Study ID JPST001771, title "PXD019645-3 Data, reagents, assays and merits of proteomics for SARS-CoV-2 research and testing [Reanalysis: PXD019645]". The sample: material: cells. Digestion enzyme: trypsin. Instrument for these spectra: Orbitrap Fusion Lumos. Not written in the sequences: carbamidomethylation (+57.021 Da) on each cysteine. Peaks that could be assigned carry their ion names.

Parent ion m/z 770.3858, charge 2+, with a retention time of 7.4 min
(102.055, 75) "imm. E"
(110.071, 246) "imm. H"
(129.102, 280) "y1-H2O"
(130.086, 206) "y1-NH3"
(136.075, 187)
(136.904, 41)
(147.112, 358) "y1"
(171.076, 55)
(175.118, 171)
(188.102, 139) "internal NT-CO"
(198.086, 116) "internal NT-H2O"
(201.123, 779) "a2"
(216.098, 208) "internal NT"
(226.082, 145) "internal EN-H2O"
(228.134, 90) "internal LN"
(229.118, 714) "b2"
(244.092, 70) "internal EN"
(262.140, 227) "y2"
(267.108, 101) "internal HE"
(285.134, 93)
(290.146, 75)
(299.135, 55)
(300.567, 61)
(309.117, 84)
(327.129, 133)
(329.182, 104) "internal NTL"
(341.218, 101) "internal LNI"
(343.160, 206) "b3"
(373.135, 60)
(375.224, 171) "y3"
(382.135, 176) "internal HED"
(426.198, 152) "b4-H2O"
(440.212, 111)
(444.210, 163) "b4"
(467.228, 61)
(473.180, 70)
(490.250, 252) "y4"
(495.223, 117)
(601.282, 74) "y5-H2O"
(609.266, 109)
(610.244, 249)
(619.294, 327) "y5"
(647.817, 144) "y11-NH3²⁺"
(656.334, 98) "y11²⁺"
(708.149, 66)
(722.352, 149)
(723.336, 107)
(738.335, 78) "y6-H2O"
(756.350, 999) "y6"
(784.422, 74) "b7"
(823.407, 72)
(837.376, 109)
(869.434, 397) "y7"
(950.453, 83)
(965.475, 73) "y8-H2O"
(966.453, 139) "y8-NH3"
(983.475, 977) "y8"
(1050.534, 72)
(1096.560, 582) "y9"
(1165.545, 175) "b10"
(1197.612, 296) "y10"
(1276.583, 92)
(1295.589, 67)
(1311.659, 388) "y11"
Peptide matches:
  VENTLNIHEDLDK	0.99
Elemental formula: C65H106N18O25
Monoisotopic mass: 1538.7577 Da
Precursor mass error: -0.4 ppm
Explained intensity: 80%
Bonds covered: 11 of 12
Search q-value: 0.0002
Measured neutral mass: 1538.757 Da